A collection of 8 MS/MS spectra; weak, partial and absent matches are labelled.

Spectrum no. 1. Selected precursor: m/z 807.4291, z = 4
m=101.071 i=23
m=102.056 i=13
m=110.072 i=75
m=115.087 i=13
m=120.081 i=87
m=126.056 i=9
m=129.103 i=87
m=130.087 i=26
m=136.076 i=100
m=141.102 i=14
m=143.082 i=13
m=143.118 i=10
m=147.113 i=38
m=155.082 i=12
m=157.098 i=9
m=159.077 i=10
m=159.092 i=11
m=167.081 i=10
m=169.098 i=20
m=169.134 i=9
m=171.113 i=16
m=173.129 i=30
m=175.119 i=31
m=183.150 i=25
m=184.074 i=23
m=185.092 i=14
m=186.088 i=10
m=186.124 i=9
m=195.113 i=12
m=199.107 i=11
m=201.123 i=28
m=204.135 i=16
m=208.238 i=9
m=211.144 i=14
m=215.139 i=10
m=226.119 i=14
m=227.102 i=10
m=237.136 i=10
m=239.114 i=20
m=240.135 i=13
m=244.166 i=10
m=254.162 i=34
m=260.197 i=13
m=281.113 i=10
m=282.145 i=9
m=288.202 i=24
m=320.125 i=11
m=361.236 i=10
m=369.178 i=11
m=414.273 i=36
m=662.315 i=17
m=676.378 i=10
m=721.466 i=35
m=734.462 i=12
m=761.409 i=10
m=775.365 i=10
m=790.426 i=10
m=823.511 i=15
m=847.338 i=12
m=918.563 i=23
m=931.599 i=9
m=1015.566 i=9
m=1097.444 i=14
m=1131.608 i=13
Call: RPS[+79.9663]QSAASYSLYPPSSPPITKPLPPLPLGK
Chance of being right: 0.25
Lower-ranked matches: RPSQS[+79.9663]AASYSLYPPSSPPITKPLPPLPLGK [0.25]; RPSQSAAS[+79.9663]YSLYPPSSPPITKPLPPLPLGK [0.20]; RPSQSAASY[+79.9663]SLYPPSSPPITKPLPPLPLGK [0.15]; anything else [0.15]
The fragments leave the site open.
From protein: WD40 repeat-like protein (NCU05493, Q7S6U6)
Annotated peaks (top candidate): 147.113 = y1 +K | 204.135 = y2 +G | 414.273 = y4 +PL | 721.466 = y7 +PPL | 361.236 = y7 2+ | 931.599 = y9 +PL | 734.462 = y14 2+ | 918.563 = y18 2+ | 254.162 = b2 +RP | 129.103 = y1-H2O | 130.087 = y1-NH3 | 186.124 = y2-H2O | 237.136 = b2-NH3 | 847.338 = b8-H2O | 1097.444 = b10-H2O | 282.145 = internal PPS | 369.178 = internal PPSS | 101.071 = immonium Q | 136.076 = immonium Y

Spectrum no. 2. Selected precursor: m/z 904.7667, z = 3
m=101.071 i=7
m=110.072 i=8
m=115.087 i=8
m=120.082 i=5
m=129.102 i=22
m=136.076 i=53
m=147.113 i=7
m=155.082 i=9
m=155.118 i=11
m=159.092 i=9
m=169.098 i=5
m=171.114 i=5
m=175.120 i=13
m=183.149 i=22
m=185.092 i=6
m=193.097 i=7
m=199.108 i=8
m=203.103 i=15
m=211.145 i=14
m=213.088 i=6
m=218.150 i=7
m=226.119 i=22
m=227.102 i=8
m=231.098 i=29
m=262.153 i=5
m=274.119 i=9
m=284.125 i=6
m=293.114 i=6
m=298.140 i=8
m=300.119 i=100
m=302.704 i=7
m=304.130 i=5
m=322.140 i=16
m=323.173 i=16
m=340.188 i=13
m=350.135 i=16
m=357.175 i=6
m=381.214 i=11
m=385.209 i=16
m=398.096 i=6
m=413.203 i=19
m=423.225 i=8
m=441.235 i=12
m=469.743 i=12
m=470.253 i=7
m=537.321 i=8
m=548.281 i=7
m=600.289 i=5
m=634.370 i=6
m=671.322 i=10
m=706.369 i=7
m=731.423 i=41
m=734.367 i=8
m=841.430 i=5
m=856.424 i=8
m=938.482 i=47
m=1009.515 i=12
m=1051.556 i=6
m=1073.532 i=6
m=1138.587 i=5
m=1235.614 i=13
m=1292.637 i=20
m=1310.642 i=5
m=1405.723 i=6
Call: TES[+79.9663]IPIETPTSALGPEAPGLANSHSR
Chance of being right: 0.75
Lower-ranked matches: TESIPIET[+79.9663]PTSALGPEAPGLANSHSR [0.10]; TESIPIETPTS[+79.9663]ALGPEAPGLANSHSR [0.05]
The fragments leave the site open.
From protein: Uncharacterized protein (NCU06566, Q7S9H2)
Annotated peaks (top candidate): 175.120 = y1 +R | 262.153 = y2 +S | 600.289 = y5 +NSH | 671.322 = y6 +A | 841.430 = y8 +GL | 938.482 = y9 +P | 469.743 = y9 2+ | 1009.515 = y10 +A | 1235.614 = y12 +PE | 1292.637 = y13 +G | 1405.723 = y14 +L | 231.098 = b2 +TE | 398.096 = b3 +S[+79.9663] | 213.088 = b2-H2O | 300.119 = b3-H3PO4 | 413.203 = b4-H3PO4 | 203.103 = a2 | 226.119 = internal APG | 284.125 = internal GPE | 298.140 = internal PEA | 340.188 = internal PIE | 357.175 = internal PTSA | 441.235 = internal PIET | 110.072 = immonium H

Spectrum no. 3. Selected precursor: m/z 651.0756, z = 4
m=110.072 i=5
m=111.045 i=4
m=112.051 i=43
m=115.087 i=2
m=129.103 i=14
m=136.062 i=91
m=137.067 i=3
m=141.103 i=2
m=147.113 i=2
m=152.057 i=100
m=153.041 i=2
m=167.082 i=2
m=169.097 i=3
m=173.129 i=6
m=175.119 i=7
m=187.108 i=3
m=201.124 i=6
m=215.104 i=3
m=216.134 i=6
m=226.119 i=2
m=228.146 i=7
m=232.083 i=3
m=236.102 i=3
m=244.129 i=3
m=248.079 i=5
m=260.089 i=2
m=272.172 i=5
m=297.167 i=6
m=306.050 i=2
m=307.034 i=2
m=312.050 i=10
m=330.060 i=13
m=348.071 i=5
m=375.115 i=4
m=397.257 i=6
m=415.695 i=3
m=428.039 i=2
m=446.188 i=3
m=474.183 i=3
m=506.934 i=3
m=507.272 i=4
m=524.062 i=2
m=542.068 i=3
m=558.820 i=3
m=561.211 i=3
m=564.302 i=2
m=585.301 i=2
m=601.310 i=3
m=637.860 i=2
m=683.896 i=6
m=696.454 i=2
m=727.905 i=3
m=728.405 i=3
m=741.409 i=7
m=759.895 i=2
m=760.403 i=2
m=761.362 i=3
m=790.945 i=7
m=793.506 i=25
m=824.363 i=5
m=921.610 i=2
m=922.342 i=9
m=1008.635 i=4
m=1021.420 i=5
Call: RAS[+79.9663]PSGNDGVVDGSDVSKPPAKKPR
Chance of being right: 0.95
Formula: C105H178N35O40P
Calculated mass: 2600.2708 Da
Cleavages seen: 11 of 24
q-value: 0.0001
From protein: Myb-like domain-containing protein (NCU01991, Q7SFP0)
Annotated peaks: 175.119 = y1 +R | 272.172 = y2 +P | 696.454 = y6 | 793.506 = y7 +P | 397.257 = y7 2+ | 921.610 = y8 +K | 1008.635 = y9 +S | 683.896 = y13 2+ | 741.409 = y14 2+ +D | 790.945 = y15 2+ +V | 228.146 = b2 +RA | 922.342 = b9 | 1021.420 = b10 +V | 297.167 = b3-H3PO4 | 474.183 = b4-H2O | 824.363 = b9-H3PO4 | 260.089 = internal DGS | 375.115 = internal DGSD

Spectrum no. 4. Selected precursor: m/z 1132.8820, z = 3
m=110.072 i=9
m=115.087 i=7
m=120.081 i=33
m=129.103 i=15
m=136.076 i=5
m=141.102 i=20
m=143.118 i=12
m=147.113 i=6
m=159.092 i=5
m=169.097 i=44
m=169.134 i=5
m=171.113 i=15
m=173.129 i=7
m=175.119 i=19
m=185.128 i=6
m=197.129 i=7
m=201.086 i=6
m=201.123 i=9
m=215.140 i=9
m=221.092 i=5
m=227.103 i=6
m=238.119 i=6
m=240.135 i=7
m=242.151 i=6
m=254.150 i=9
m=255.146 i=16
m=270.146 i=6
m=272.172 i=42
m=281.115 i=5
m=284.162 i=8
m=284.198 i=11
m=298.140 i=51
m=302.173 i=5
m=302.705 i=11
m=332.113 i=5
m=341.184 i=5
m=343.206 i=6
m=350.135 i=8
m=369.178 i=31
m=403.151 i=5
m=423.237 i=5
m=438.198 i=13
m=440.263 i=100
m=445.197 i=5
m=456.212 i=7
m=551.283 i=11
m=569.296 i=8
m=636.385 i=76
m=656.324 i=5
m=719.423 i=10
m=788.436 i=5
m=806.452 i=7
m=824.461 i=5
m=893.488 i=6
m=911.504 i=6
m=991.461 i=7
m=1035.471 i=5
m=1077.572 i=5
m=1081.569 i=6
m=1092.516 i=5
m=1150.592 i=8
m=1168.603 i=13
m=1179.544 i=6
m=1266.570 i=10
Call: GIITDDAFDSITSLLPAEASLSSTSST[+79.9663]PVPAPR
Chance of being right: 0.55
Lower-ranked matches: GIITDDAFDSITSLLPAEASLSSTS[+79.9663]STPVPAPR [0.25]; GIITDDAFDSITSLLPAEASLSSTSS[+79.9663]TPVPAPR [0.05]; anything else [0.15]
The fragments leave the site open.
From protein: Class E vacuolar protein-sorting machinery protein HSE1 (NCU00696, Q7SHV8)
Annotated peaks (top candidate): 175.119 = y1 +R | 272.172 = y2 +P | 343.206 = y3 +A | 440.263 = y4 +P | 636.385 = y6 +PV | 991.461 = y9 +SST[+79.9663] | 1092.516 = y10 +T | 1179.544 = y11 +S | 1266.570 = y12 +S | 171.113 = b2 +GI | 284.198 = b3 +I | 1035.471 = b10 | 255.146 = y2-NH3 | 423.237 = y4-NH3 | 719.423 = y7-H3PO4 | 806.452 = y8-H3PO4 | 893.488 = y9-H3PO4 | 1081.569 = y11-H3PO4 | 1168.603 = y12-H3PO4 | 143.118 = a2 | 141.102 = internal PA-CO | 169.097 = internal PA | 169.134 = internal PV-CO | 173.129 = internal SI-CO | 197.129 = internal PV | 201.086 = internal AE | 201.123 = internal SI | 215.140 = internal IT | 284.162 = internal SIT-H2O | 298.140 = internal PAE | 302.173 = internal SIT | 350.135 = internal FDS | 369.178 = internal PAEA | 445.197 = internal ITDD | 456.212 = internal PAEAS | 569.296 = internal PAEASL | 120.081 = immonium F

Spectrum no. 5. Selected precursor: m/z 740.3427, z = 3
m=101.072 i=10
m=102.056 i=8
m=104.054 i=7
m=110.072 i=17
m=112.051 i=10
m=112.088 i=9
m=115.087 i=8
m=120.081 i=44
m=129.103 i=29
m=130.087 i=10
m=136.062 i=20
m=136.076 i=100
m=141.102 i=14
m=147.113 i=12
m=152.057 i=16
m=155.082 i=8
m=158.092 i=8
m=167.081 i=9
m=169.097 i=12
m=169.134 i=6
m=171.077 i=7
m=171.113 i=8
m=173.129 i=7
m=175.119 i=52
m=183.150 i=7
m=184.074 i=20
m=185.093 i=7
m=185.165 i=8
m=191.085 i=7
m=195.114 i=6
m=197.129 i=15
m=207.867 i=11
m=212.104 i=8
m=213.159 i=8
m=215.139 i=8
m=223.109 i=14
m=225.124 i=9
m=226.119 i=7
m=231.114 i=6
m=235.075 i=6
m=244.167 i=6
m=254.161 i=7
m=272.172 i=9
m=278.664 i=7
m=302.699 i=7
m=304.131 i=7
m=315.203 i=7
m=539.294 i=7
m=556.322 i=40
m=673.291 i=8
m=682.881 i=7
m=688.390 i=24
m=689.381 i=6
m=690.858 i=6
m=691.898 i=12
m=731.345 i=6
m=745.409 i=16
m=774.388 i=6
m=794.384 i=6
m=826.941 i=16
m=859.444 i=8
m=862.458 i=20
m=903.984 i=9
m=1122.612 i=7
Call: YSM[+15.9949]AYNPRPVS[+79.9663]MAVPGLNR
Chance of being right: 0.90
Formula: C93H148N27O30PS2
Calculated mass: 2218.0064 Da
Cleavages seen: 3 of 18
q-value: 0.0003
From protein: Myosin-2 (NCU01440, V5INB2)
Annotated peaks: 175.119 = y1 +R | 556.322 = y5 | 278.664 = y5 2+ | 794.384 = y14 2+ | 158.092 = y1-NH3 | 539.294 = y5-NH3 | 1122.612 = y11-H3PO4 | 688.390 = y13-H3PO4 2+ | 745.409 = y14-H3PO4 2+ | 826.941 = y15-H3PO4 2+ | 862.458 = y16-H3PO4 2+ | 223.109 = a2 | 104.054 = immonium M | 112.088 = immonium R-NH3 | 136.076 = immonium Y

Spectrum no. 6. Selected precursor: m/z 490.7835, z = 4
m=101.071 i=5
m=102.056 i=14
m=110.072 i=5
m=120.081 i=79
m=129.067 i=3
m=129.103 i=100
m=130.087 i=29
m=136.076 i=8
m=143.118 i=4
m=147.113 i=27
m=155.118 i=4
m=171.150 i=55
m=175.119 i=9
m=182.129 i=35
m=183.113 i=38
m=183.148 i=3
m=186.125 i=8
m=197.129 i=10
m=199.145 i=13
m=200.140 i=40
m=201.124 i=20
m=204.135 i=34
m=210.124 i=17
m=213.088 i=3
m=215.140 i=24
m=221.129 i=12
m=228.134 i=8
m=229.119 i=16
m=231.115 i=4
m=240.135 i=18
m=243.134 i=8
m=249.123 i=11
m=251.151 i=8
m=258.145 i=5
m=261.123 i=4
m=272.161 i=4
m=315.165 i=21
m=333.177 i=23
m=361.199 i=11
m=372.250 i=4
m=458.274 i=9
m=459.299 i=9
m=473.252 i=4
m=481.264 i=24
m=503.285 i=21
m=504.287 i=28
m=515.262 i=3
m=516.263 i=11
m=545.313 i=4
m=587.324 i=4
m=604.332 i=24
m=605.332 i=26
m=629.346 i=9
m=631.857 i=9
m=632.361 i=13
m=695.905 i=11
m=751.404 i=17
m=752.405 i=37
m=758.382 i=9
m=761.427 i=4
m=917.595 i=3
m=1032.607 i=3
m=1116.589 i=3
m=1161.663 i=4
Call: VVELEKTEDIKRPYLK
Chance of being right: 0.90
Formula: C89H150N22O27
Calculated mass: 1959.1041 Da
Cleavages seen: 7 of 15
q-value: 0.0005
From protein: 60S ribosomal protein L20 (NCU08389, V5IQT8)
Annotated peaks: 147.113 = y1 +K | 917.595 = y7 | 459.299 = y7 2+ | 1032.607 = y8 +D | 1161.663 = y9 +E | 631.857 = y10 2+ +T | 695.905 = y11 2+ +K | 199.145 = b2 +VV | 605.332 = b15 3+ | 129.103 = y1-H2O | 130.087 = y1-NH3 | 503.285 = y4-NH3 | 171.150 = a2 | 102.056 = immonium E | 136.076 = immonium Y | 632.361 = y10 2+ M+1

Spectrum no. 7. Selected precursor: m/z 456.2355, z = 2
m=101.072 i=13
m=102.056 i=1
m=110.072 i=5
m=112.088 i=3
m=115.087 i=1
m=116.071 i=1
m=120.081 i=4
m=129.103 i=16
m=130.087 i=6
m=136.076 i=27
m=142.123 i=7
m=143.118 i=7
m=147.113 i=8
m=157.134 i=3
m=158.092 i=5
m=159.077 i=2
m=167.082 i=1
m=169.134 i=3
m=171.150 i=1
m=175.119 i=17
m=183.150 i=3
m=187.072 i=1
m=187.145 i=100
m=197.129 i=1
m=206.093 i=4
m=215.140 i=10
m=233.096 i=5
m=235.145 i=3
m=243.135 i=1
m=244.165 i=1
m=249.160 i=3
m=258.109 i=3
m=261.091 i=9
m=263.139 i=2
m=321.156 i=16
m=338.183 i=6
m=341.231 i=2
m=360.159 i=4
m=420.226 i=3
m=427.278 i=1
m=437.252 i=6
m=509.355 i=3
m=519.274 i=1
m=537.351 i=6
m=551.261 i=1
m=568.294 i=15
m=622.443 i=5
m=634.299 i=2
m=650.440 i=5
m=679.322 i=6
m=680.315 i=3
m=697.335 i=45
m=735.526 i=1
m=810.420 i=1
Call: TIEMVYR
Chance of being right: 0.99
Formula: C40H66N10O12S
Calculated mass: 910.4582 Da
Cleavages seen: 6 of 6
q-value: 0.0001
From protein: Cysteine synthase 1 (cys-17, Q7RYW6)
Annotated peaks: 175.119 = y1 +R | 338.183 = y2 +Y | 437.252 = y3 +V | 568.294 = y4 +M | 697.335 = y5 +E | 810.420 = y6 +I | 215.140 = b2 +TI | 158.092 = y1-NH3 | 321.156 = y2-NH3 | 420.226 = y3-NH3 | 551.261 = y4-NH3 | 679.322 = y5-H2O | 680.315 = y5-NH3 | 197.129 = b2-H2O | 187.145 = a2 | 233.096 = internal EM-CO | 235.145 = internal VY-CO | 243.135 = internal IE | 261.091 = internal EM | 263.139 = internal VY | 360.159 = internal EMV | 102.056 = immonium E | 112.088 = immonium R-NH3 | 136.076 = immonium Y

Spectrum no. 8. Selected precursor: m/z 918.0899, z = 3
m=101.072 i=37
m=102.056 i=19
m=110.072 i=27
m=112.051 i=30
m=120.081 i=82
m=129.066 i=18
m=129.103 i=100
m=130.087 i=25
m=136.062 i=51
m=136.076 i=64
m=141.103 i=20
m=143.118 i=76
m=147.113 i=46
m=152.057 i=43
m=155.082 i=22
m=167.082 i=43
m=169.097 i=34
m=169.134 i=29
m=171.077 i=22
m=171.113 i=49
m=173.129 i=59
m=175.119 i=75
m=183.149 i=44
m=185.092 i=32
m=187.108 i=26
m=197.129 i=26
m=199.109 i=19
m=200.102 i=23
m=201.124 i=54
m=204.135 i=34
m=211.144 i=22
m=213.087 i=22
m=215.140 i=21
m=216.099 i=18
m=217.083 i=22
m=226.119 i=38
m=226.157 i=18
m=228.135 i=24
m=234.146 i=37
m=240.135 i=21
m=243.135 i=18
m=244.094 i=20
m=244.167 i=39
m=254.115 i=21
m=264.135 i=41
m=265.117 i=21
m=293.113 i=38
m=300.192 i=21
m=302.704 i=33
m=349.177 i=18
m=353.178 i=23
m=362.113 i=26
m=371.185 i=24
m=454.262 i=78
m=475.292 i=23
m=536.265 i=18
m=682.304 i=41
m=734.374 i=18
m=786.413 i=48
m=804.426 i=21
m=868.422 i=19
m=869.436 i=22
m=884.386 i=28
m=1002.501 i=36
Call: SLSTIDTLSEVQDPPS[+79.9663]PPMSDASLGK
Chance of being right: 0.85
Lower-ranked matches: anything else [0.15]
Formula: C113H187N28O47PS
Calculated mass: 2751.2562 Da
Cleavages seen: 6 of 25
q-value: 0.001
From protein: Nuclear distribution protein nudE homolog 1 (ro-11, O13335)
Annotated peaks: 147.113 = y1 +K | 204.135 = y2 +G | 475.292 = y5 +ASL | 1002.501 = y10 | 682.304 = y13 2+ +PPS[+79.9663] | 201.124 = b2 +SL | 129.103 = y1-H2O | 130.087 = y1-NH3 | 187.108 = y2-NH3 | 300.192 = y3-NH3 | 536.265 = y11-H3PO4 2+ | 173.129 = a2 | 101.072 = immonium Q | 102.056 = immonium E

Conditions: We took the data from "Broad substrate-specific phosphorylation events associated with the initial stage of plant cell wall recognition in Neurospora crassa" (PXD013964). The sample analysed here came from Neurospora crassa. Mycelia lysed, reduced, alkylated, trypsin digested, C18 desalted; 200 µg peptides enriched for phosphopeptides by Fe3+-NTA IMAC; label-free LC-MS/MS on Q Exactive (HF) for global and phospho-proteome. Enzymatic digestion was performed using trypsin.